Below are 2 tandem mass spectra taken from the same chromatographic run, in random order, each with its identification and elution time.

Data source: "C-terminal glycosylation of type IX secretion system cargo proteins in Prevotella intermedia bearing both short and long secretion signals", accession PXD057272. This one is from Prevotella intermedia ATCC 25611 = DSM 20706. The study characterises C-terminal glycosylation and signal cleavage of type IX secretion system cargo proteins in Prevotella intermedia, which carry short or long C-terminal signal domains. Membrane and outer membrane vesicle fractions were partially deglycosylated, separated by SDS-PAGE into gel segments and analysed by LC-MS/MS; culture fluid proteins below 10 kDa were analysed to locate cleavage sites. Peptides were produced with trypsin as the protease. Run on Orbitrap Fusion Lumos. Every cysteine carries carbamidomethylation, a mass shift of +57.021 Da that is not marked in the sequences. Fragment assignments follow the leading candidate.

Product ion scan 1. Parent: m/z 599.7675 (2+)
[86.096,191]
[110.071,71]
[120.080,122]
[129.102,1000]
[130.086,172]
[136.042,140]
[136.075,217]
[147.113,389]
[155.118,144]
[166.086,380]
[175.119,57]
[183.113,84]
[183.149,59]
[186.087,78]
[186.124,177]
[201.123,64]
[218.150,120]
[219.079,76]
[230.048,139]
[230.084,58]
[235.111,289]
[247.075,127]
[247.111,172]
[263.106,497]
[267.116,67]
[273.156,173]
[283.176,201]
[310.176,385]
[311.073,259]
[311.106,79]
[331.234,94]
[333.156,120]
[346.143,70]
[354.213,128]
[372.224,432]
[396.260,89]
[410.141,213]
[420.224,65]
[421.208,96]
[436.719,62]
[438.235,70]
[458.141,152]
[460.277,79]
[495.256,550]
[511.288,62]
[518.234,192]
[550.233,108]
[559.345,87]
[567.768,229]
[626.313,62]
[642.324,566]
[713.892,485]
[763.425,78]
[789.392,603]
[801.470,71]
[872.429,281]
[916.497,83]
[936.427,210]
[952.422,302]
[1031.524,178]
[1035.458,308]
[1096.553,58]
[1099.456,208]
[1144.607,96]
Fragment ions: 120.08 (immonium F); 129.10 (y1-H2O); 130.09 (y1-NH3); 136.08 (immonium Y); 147.11 (y1); 235.11 (a2); 263.11 (b2); 310.18 (y2); 333.16 (int(FGQ)); 346.14 (b3-CH4SO); 410.14 (b3); 420.22 (y3-H2O); 421.21 (y3-NH3); 438.24 (y3); 458.14 (int(M[Dioxidation]M[Oxidation]F)); 495.26 (y4); 518.23 (y8-CH4SO 2+); 550.23 (y8 2+); 567.77 (parent-CH4SO 2+); 642.32 (y5); 789.39 (y6); 872.43 (y7-CH4SO); 936.43 (y7); 1035.46 (y8-CH4SO); 1099.46 (y8)
Assignment: VM[Dioxidation]M[Oxidation]FFGQYK 0.90
Retention time: 33.9 min

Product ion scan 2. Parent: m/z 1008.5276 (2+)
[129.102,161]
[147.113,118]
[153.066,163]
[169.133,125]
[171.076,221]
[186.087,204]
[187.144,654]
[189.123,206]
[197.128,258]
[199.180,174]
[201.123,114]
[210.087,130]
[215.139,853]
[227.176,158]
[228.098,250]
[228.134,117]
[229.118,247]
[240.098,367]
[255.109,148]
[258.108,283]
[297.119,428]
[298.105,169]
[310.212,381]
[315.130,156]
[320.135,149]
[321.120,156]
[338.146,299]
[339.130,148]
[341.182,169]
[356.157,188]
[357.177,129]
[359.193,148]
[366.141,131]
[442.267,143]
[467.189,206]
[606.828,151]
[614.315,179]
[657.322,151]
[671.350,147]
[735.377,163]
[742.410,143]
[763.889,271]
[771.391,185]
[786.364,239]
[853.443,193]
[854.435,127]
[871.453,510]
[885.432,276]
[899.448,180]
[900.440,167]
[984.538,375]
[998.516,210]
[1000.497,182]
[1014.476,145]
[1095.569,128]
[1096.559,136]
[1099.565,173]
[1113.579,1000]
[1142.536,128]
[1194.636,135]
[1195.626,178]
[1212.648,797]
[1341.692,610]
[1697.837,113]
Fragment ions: 186.09 (int(QG)); 187.14 (a2); 189.12 (y2); 197.13 (b2-H2O); 199.18 (int(IL-CO)); 201.12 (int(EV-CO)); 215.14 (b2); 227.18 (int(IL)); 228.13 (int(IN)); 229.12 (int(EV)); 240.10 (int(EQ-H2O)); 258.11 (int(EQ)); 297.12 (int(EQG-H2O)); 310.21 (b3-H2O); 315.13 (int(EQG)); 357.18 (int(VEQ)); 359.19 (int(GSTI)); 442.27 (b4); 606.83 (b11 2+); 614.32 (b6); 671.35 (b12 2+); 735.38 (b13 2+); 742.41 (b7); 763.89 (b14 2+); 853.44 (b8-H2O); 854.44 (b8-NH3); 871.45 (b8); 984.54 (b9); 1095.57 (b10-H2O); 1096.56 (b10-NH3); 1113.58 (b10); 1194.64 (b11-H2O); 1195.63 (b11-NH3); 1212.65 (b11); 1341.69 (b12); 1697.84 (b16-NH3)
Assignment: ITINGDKELEVEQGSTILG 0.99
Retention time: 44.1 min